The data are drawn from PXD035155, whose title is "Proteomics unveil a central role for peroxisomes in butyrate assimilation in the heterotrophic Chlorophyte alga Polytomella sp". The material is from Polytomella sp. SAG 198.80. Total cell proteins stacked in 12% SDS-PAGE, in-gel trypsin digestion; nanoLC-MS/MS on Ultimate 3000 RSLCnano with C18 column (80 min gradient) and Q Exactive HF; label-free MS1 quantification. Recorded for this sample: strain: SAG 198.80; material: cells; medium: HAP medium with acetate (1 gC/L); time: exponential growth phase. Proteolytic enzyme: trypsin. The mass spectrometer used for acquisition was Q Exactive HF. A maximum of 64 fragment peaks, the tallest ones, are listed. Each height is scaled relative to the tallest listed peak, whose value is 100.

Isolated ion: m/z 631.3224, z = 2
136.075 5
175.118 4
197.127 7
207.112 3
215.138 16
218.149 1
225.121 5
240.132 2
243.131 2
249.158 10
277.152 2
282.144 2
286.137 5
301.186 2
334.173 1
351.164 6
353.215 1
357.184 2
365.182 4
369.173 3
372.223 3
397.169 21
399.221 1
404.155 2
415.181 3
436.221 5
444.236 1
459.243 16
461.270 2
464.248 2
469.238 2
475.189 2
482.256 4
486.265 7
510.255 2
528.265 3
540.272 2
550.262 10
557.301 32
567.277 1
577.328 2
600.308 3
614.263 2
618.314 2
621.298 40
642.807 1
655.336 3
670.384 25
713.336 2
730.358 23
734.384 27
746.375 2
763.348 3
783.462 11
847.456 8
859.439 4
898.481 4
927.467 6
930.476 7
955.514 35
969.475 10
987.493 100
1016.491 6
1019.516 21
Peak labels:
| m/z | ion |
|---|---|
| 218.15 | y2 |
| 365.18 | y3 |
| 436.22 | y4 |
| 550.26 | y5 |
| 621.30 | y6 |
| 734.38 | y7 |
| 847.46 | y8 |
| 1019.52 | y10 |
| 510.26 | y10++ |
| 243.13 | b2 |
| 415.18 | b4 |
| 528.27 | b5 |
| 301.19 | y3-CH4SO |
| 372.22 | y4-CH4SO |
| 486.27 | y5-CH4SO |
| 557.30 | y6-CH4SO |
| 670.38 | y7-CH4SO |
| 955.51 | y10-CH4SO |
| 225.12 | b2-H2O |
| 282.14 | b3-H2O |
| 397.17 | b4-H2O |
| 215.14 | a2 |
| 286.14 | internal-IGD |
| 399.22 | internal-IGDL |
| 404.16 | internal-ANAM(ox) |
Candidate: EIGDLIANAM(ox)AK
Chance of being right: 0.99
Other possibilities: none close
Modifications: oxidation on M10 | Molecular formula: C53H92N14O19S | Mass error: -6.4 ppm | Precursor neutral mass: 1260.630 Da | Order taken from the database: E1-I2, G3-D4, A11-K12